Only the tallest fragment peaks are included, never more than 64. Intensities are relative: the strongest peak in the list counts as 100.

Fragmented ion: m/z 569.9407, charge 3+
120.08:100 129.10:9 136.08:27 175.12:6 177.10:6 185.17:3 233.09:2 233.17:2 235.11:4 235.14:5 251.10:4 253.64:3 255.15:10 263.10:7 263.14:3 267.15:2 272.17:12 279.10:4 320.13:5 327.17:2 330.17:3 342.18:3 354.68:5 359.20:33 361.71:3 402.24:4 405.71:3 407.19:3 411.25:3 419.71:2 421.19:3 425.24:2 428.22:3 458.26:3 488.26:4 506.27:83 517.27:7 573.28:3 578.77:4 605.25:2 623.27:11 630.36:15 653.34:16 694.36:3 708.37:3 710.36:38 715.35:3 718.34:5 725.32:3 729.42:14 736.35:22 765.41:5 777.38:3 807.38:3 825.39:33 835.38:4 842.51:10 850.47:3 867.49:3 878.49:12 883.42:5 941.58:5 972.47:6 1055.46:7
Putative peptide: YDKSELFDGFFSPR
Posterior probability: 0.99
Not ruled out: nothing close
Modified residues: none
Error: +3.6 ppm
Explained intensity: 74%
Bonds covered: 11 of 13
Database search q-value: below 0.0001
Protein's organism: Cellulophaga lytica
Stretches of unproven order: Y1-D2, S4-E5
Marked peaks: 120.08 = immonium F | 136.08 = immonium Y | 175.12 = y1 | 235.11 = int(FS) | 251.10 = a2 | 253.64 = y4++ | 255.15 = y2-NH3 | 263.10 = int(FD) | 272.17 = y2 | 279.10 = b2 | 320.13 = int(FDG) | 327.17 = y5++ | 330.17 = int(SEL) | 342.18 = y3-NH3 | 359.20 = y3 | 407.19 = b3 | 458.26 = int(KSEL) | 488.26 = y4-H2O | 506.27 = y4 | 623.27 = b5 | 653.34 = y5 | 710.36 = y6 | 715.35 = y12++ | 718.34 = b6-H2O | 736.35 = b6 | 807.38 = y7-H2O | 825.39 = y7 | 883.42 = b7 | 1055.46 = b9

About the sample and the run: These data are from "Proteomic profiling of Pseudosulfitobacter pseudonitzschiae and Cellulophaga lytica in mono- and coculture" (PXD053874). The study's record names Cellulophaga lytica and Pseudosulfitobacter pseudonitzschiae. The sample: material: cells from agar colonies; medium: RMAR agar (1.2% agar). The protein sample was treated with trypsin for digestion. Instrument used: Orbitrap Exploris 480. Fragmentation used: HCD.